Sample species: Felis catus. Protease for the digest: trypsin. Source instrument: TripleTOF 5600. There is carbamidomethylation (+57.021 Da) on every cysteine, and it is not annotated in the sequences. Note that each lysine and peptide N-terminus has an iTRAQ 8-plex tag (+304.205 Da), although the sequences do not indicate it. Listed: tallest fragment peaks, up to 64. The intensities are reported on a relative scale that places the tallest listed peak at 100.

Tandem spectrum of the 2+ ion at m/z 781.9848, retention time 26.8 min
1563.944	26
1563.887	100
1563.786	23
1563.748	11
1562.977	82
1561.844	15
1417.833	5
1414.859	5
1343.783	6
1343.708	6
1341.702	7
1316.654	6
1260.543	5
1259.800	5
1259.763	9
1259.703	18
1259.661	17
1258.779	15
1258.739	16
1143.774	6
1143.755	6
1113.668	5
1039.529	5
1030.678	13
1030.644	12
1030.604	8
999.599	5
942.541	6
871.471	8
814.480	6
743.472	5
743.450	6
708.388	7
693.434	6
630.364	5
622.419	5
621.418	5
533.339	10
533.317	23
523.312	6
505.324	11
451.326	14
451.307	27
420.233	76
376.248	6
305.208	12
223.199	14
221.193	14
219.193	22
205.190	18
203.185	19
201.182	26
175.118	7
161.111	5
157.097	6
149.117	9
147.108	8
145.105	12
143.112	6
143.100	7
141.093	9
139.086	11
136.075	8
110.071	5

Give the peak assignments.
305.208 (intact tag); 420.233 (b1); 451.307 (y1); 505.324 (a2); 533.317 (b2); 621.418 (y3); 630.364 (b3); 743.450 (b4); 814.480 (b5); 942.541 (b6); 1030.644 (y7)

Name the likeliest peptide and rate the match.
- DLPLAQGIK (prob. 99%)

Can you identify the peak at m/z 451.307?
The peak at m/z 451.307 is y1: the last residue (K), charge 1+.